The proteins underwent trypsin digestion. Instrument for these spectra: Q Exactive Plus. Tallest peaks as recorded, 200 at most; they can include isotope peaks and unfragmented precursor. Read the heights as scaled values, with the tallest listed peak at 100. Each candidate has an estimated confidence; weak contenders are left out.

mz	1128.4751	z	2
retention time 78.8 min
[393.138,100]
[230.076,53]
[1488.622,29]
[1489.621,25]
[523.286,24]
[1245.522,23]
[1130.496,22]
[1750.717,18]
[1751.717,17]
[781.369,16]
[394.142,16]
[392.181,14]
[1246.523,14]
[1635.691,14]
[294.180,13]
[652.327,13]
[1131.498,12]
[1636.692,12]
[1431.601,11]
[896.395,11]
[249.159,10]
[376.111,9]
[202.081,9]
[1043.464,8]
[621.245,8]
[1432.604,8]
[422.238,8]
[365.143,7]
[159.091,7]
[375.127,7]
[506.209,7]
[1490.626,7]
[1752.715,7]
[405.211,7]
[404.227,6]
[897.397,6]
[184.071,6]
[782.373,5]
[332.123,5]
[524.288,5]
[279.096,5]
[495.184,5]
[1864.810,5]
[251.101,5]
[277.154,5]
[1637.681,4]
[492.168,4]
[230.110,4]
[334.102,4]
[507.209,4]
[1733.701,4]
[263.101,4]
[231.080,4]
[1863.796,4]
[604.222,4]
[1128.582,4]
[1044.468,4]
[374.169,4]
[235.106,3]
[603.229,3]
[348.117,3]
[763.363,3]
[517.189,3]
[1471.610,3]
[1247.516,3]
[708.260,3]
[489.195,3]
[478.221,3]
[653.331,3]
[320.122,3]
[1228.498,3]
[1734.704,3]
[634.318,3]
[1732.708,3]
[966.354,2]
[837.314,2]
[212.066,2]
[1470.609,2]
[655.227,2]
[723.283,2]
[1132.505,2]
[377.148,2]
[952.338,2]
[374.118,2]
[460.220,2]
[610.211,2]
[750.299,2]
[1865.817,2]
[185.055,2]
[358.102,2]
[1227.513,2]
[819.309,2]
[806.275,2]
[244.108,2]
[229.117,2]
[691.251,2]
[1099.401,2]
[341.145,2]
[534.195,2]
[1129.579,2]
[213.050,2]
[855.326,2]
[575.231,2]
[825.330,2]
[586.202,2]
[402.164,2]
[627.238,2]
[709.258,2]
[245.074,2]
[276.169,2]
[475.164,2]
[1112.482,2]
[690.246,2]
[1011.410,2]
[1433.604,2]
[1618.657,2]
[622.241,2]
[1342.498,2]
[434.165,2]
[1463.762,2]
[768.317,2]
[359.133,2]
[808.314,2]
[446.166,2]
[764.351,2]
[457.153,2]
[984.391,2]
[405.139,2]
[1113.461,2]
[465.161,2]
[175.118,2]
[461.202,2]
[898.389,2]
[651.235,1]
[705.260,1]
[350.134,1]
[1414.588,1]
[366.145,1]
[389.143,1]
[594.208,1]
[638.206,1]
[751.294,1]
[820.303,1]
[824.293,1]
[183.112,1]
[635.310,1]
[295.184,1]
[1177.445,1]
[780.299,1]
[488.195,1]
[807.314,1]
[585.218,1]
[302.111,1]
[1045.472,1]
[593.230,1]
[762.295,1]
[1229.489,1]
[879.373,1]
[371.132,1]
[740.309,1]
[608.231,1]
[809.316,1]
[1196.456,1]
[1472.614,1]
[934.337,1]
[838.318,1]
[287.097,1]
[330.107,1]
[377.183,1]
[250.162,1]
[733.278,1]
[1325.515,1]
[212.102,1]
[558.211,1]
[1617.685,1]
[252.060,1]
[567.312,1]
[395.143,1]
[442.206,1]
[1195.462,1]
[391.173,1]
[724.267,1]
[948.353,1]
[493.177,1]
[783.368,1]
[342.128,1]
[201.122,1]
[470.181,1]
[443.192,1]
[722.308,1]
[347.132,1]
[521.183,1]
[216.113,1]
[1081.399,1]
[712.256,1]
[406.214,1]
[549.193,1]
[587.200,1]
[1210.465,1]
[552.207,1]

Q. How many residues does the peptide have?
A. 18 amino acid residues.

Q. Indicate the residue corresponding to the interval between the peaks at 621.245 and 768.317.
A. For a gap of 147.072, the match is phenylalanine (F), with residue mass 147.068.

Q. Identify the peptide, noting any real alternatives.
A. NDYIDFGWDSFDEETQFK (99%)

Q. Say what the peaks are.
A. 393.138 is b3; 230.076 is b2; 1488.622 is y12; 1489.621 is y12 isotope; 523.286 is y4; 1245.522 is y10; 1130.496 is y9; 1750.717 is y14; 1751.717 is y14 isotope; 781.369 is y6; 394.142 is b3 isotope; 392.181 is int. DYI; 1246.523 is y10 isotope; 1635.691 is y13; 294.180 is y2; 652.327 is y5; 1131.498 is y9 isotope; 1636.692 is y13 isotope; 1431.601 is y11; 896.395 is y7; 376.111 is b3-NH3; 202.081 is a2; 1043.464 is y8; 621.245 is b5; 1432.604 is y11 isotope; 422.238 is y3; 365.143 is a3; 159.091 is W immonium; 375.127 is b3-H2O; 1490.626 is y12 2nd isotope; 1752.715 is y14 2nd isotope; 405.211 is y3-NH3; 404.227 is y3-H2O; 897.397 is y7 isotope; 782.373 is y6 isotope; 332.123 is int. DSF-H2O; 524.288 is y4 isotope; 279.096 is int. DY; 1864.810 is y15 isotope; 251.101 is int. DY-CO; 277.154 is y2-NH3; 507.209 is int. DYID; 1733.701 is y14-NH3; 263.101 is int. DF; 231.080 is b2 isotope; 1863.796 is y15; 604.222 is b5-NH3; 1044.468 is y8 isotope; 235.106 is int. SF; 763.363 is y6-H2O; 1471.610 is y12-H2O isotope; 489.195 is b4-NH3; 653.331 is y5 isotope; 320.122 is int. DFG; 1228.498 is y10-NH3; 1734.704 is y14-NH3 isotope; 634.318 is y5-H2O; 1732.708 is y14-H2O; 212.066 is b2-H2O; 1470.609 is y12-H2O; 1132.505 is y9 2nd isotope; 374.118 is int. DEE; 750.299 is b6-H2O; 1865.817 is y15 2nd isotope; 1227.513 is y10-H2O; 244.108 is int. GW; 229.117 is int. ID; 213.050 is b2-NH3; 825.330 is b7; 245.074 is int. DE; 276.169 is y2-H2O; 475.164 is int. DEET; 1112.482 is y9-H2O; 1011.410 is b8; 1433.604 is y11 2nd isotope; 1618.657 is y13-NH3; 768.317 is b6; 359.133 is int. GWD; 808.314 is b7-NH3; 446.166 is int. GWDS; 1113.461 is y9-NH3; 465.161 is int. DSFD; 350.134 is int. DSF; 366.145 is a3 isotope; 389.143 is int. WDS; 295.184 is y2 isotope; 488.195 is int. EETQ; 302.111 is int. WD; 1045.472 is y8 2nd isotope; 879.373 is y7-NH3; 371.132 is int. WDS-H2O; 809.316 is b7-NH3 isotope; 1196.456 is b10-NH3; 1472.614 is y12-H2O 2nd isotope; 377.183 is int. TQF; 1617.685 is y13-H2O; 395.143 is b3 2nd isotope; 1195.462 is b10-H2O; 391.173 is int. FGW; 201.122 is int. ID-CO; 521.183 is int. FDEE; 216.113 is int. GW-CO; 406.214 is y3-NH3 isotope

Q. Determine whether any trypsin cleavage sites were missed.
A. There are none.